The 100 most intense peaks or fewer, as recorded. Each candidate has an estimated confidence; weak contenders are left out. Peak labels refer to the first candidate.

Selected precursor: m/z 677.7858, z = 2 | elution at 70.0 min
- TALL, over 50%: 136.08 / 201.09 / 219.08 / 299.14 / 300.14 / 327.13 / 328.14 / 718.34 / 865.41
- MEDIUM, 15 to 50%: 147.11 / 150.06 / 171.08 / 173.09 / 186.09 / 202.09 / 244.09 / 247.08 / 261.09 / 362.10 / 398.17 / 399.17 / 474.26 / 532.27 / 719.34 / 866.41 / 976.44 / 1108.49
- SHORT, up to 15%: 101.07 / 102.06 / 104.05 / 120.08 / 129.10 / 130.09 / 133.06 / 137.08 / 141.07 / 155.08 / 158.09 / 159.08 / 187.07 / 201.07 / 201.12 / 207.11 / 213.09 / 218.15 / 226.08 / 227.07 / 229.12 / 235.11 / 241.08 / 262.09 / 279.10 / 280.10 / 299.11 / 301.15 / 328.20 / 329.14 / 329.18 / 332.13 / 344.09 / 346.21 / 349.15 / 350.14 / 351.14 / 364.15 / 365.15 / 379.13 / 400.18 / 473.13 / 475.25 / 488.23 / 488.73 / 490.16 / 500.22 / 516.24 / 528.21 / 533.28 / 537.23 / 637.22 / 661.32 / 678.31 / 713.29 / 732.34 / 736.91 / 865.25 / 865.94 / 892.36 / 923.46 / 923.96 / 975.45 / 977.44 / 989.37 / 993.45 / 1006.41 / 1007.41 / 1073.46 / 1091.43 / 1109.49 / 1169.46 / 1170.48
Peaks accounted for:
147.11	y1
218.15	y2
346.21	y3
475.25	y4
532.27	y5
661.32	y6
718.34	y7
865.41	y8
1108.49	y10
247.08	b2
362.10	b3
490.16	b4
129.10	y1-H2O
130.09	y1-NH3
201.12	y2-NH3
328.20	y3-H2O
329.18	y3-NH3
975.45	y9-H2O
976.44	y9-NH3
488.23	y9-H2O^2
344.09	b3-H2O
473.13	b4-NH3
219.08	a2
226.08	internal-GEG-H2O
244.09	internal-GEG
101.07	imm Q
102.06	imm E
104.05	imm M
120.08	imm F
533.28	y5 iso1
719.34	y7 iso1
866.41	y8 iso1
977.44	y9-NH3 iso1
1109.49	y10 iso1
Top hit: DMN[Deamidated]QFGEGEQAK
Certainty: secure, 99%
Mods: deamidation on N3
Calculated mass: 1353.5507 Da
Mass error: +4.7 ppm
Explained intensity: 40%
Bond coverage: 10 of 11
Protein's organism: Homo sapiens
Order taken from the database: D1-M2

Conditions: Sample source (organism): Homo sapiens. Experimental condition: material: colorectal tissue, microdissected cells (FFPE); clinical group: adenoma. The protein sample was treated with trypsin for digestion. Dissociation method: HCD.